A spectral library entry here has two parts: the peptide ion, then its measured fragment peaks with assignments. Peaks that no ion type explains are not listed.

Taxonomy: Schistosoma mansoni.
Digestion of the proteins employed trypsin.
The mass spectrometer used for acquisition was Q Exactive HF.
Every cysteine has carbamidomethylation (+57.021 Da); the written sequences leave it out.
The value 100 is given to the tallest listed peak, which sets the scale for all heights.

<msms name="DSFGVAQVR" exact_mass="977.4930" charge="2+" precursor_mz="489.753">
<masses>72.081 84.045 88.039 120.081 175.071 175.118 203.066 257.160 332.124 402.245 407.157 473.282 572.350 629.371 776.436</masses>
<heights>18 2 6 86 10 18 7 2 8 5 4 51 20 100 18</heights>
<ion>"Imm-V" "Imm-Q-17" "a1" "Imm-F" "a2" "y1" "b2" "y2-17" "b3-18" "y3" "b4" "y4" "y5" "y6" "y7"</ion>
</msms>
Chance of being right: 99%

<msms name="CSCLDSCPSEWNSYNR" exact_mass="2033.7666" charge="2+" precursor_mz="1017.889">
<masses>175.119 230.059 289.162 389.148 452.224 539.256 636.280 653.298 839.376 968.417 1134.492 1135.474 1152.503 1312.530 1399.574 1514.597</masses>
<heights>3 1 4 3 3 6 1 11 21 4 2 12 100 20 19 12</heights>
<ion>"y1" "b2-18" "y2" "internal CLD" "y3" "y4" "y5-17" "y5" "y6" "y7" "y9-18" "y9-17" "y9" "y10" "y11" "y12"</ion>
</msms>
Chance of being right: 99%